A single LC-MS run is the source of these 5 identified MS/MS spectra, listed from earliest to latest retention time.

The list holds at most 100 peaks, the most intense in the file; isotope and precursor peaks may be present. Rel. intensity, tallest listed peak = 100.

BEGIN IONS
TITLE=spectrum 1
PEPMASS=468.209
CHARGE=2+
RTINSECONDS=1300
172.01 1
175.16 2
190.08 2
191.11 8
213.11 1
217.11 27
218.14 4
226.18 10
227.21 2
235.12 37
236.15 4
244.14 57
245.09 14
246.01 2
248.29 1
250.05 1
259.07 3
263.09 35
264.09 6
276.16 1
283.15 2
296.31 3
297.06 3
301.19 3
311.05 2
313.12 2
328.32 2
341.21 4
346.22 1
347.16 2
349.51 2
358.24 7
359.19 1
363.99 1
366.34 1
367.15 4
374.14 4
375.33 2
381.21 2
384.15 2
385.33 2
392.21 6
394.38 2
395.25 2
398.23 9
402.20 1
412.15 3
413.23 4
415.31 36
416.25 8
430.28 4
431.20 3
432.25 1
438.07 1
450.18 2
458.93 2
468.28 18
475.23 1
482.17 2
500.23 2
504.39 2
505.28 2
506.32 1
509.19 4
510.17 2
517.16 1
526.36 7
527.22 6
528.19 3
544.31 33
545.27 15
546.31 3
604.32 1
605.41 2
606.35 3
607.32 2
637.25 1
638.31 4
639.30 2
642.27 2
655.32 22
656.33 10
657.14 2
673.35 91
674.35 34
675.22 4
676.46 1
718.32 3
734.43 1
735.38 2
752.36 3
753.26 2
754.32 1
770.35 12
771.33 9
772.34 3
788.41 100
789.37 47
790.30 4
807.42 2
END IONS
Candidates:
1) FDEEGNPK, near certain
Matched intensity: 64%
Neutral mass: 934.403 Da
Assigned peaks: 244.14 y2 | 358.24 y3 | 415.31 y4 | 544.31 y5 | 673.35 y6 | 788.41 y7 | 263.09 b2 | 392.21 b3 | 226.18 y2-H2O | 341.21 y3-NH3 | 398.23 y4-NH3 | 526.36 y5-H2O | 655.32 y6-H2O | 770.35 y7-H2O | 374.14 b3-H2O | 235.12 a2 | 359.19 y3 13C | 416.25 y4 13C | 545.27 y5 13C | 674.35 y6 13C

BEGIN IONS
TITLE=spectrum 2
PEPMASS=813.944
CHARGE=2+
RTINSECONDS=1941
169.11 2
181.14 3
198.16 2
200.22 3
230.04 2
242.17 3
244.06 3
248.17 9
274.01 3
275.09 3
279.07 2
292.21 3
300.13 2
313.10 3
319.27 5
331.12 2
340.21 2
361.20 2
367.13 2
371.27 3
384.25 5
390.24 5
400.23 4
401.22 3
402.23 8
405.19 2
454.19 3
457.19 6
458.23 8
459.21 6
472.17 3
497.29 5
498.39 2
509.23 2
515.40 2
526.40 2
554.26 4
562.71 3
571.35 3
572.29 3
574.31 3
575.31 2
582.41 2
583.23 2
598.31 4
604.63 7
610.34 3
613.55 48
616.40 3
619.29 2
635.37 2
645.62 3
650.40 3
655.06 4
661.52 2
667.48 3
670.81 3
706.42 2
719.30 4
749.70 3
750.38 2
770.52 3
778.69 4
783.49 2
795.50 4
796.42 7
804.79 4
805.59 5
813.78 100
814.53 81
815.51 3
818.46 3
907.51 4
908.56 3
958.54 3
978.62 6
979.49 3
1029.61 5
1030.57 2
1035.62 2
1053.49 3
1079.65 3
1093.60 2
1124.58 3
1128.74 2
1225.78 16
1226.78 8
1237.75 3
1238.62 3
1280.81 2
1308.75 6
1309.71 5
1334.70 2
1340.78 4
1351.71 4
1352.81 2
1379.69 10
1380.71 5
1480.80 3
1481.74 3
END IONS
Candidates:
1) AGSADPVAIRDALAATK, near certain
Matched intensity: 33%
Neutral mass: 1625.873 Da
Assigned peaks: 248.17 y2 | 319.27 y3 | 390.24 y4 | 574.31 y6 | 958.54 y9 | 1029.61 y10 | 515.40 y10^2 | 1128.74 y11 | 1225.78 y12 | 613.55 y12^2 | 1340.78 y13 | 706.42 y14^2 | 778.69 y16^2 | 402.23 b5 | 598.31 b7 | 1053.49 b11 | 1124.58 b12 | 1237.75 b13 | 1308.75 b14 | 1379.69 b15 | 604.63 y12-H2O^2 | 198.16 b3-H2O | 384.25 b5-H2O | 1035.62 b11-H2O | 1351.71 a15 | 804.79 prec-H2O^2 | 1030.57 y10 13C | 1226.78 y12 13C | 1309.71 b14 13C | 1380.71 b15 13C

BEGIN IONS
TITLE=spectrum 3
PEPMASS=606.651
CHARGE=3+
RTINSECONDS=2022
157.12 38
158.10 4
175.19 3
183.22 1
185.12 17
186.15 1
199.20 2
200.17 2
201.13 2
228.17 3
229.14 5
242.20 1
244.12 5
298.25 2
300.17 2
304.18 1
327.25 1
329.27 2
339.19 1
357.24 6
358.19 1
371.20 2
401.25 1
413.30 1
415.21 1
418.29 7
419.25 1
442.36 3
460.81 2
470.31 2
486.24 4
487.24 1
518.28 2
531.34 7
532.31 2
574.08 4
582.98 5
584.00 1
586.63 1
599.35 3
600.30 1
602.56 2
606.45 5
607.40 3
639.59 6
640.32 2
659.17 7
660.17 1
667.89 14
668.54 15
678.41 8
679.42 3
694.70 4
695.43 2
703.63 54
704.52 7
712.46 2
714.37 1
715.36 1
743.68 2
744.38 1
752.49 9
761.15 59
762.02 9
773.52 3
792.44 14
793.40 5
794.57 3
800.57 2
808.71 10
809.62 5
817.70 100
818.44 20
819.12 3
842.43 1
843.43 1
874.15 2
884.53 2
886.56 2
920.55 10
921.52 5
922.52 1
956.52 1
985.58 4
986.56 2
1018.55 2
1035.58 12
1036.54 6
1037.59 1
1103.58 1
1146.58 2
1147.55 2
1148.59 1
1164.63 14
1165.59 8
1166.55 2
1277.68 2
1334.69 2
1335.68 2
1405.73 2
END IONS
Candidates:
1) AILDAGLEDKNFINER, near certain
Matched intensity: 67%
Neutral mass: 1816.931 Da
Assigned peaks: 175.19 y1 | 418.29 y3 | 531.34 y4 | 678.41 y5 | 792.44 y6 | 920.55 y7 | 460.81 y7^2 | 1035.58 y8 | 518.28 y8^2 | 1164.63 y9 | 1277.68 y10 | 639.59 y10^2 | 1334.69 y11 | 667.89 y11^2 | 1405.73 y12 | 703.63 y12^2 | 761.15 y13^2 | 817.70 y14^2 | 874.15 y15^2 | 185.12 b2 | 1147.55 y9-NH3 | 808.71 y14-H2O^2 | 157.12 y1-H2O or a2 | 419.25 y3 13C | 532.31 y4 13C | 679.42 y5 13C | 793.40 y6 13C | 921.52 y7 13C | 1036.54 y8 13C | 1148.59 y9-NH3 13C | 1165.59 y9 13C | 1335.68 y11 13C

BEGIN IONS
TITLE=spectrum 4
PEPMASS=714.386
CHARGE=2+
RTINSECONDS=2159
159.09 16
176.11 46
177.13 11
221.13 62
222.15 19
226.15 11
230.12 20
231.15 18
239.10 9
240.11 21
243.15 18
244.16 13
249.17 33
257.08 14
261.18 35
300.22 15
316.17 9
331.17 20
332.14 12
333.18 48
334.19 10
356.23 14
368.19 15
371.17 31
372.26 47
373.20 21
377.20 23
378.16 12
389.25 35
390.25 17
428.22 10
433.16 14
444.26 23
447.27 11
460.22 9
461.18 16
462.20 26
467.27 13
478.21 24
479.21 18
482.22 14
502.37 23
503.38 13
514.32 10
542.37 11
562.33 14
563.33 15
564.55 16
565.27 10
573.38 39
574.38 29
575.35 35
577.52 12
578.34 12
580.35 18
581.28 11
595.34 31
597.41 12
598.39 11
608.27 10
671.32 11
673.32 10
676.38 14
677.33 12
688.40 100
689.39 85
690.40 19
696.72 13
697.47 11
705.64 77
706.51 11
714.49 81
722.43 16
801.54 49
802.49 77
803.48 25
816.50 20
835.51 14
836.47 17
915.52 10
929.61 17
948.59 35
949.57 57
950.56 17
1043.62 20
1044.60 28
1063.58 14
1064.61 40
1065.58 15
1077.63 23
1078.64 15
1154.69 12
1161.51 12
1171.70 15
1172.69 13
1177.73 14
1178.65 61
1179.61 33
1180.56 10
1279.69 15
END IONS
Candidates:
1) QQQNLQLLEWK, near certain
Matched intensity: 26%
Neutral mass: 1426.757 Da
Assigned peaks: 333.18 y2 | 462.20 y3 | 575.35 y4 | 688.40 y5 | 816.50 y6 | 929.61 y7 | 1043.62 y8 | 1171.70 y9 | 257.08 b2 | 316.17 y2-NH3 | 444.26 y3-H2O | 239.10 b2-H2O | 240.11 b2-NH3 | 368.19 b3-NH3 | 482.22 b4-NH3 | 722.43 b6-H2O | 835.51 b7-H2O | 836.47 b7-NH3 | 948.59 b8-H2O | 1077.63 b9-H2O | 705.64 prec-H2O^2 | 159.09 imm W | 1078.64 b9-H2O 13C | 1172.69 y9 13C

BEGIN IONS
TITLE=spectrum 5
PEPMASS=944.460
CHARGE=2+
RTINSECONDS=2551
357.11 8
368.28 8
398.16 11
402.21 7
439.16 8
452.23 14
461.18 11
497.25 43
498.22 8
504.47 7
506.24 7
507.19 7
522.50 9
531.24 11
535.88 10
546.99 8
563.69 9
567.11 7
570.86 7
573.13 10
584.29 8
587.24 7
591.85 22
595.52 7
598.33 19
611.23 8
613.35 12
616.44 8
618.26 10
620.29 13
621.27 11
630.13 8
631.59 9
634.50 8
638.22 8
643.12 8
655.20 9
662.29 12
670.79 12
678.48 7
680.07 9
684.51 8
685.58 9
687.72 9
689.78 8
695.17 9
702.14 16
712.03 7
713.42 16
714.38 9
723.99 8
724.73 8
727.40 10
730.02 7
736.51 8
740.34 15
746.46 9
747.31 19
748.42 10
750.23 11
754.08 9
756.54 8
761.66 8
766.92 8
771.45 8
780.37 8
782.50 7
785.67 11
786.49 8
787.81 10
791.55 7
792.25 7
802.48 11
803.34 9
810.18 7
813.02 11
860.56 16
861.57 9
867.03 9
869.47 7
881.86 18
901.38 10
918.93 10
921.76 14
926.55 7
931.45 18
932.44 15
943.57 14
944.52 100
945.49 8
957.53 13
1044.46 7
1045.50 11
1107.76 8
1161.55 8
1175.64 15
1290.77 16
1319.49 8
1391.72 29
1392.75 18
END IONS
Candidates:
1) (pyro)-QATNVTDMLAIESELNR, near certain
Matched intensity: 27%
Neutral mass: 1886.905 Da
Assigned peaks: 402.21 y3 | 531.24 y4 | 618.26 y5 | 747.31 y6 | 860.56 y7 | 931.45 y8 | 1044.46 y9 | 1175.64 y10 | 1290.77 y11 | 1391.72 y12 | 398.16 b4 | 497.25 b5 | 598.33 b6 | 713.42 b7 | 957.53 b9 | 498.22 b5 13C | 714.38 b7 13C | 748.42 y6 13C | 861.57 y7 13C | 1392.75 y12 13C

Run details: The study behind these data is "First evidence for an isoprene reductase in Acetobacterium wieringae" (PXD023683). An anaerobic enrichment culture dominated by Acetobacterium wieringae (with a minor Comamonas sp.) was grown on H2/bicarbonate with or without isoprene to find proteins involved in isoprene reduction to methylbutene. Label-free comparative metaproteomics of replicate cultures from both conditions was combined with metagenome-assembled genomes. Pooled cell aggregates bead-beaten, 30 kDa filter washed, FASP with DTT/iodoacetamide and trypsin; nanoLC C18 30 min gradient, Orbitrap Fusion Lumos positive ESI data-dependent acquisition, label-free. Sample details: organism: enrichment culture (Acetobacterium wieringae and Comamonas sp.); material: cells; medium: H2/bicarbonate minimal medium; treatment: no isoprene; time: 10 days. Proteins were cut into peptides with trypsin. Instrument and fragmentation method: Orbitrap Fusion Lumos, HCD. Expect fragment mass errors of up to 0.5 m/z.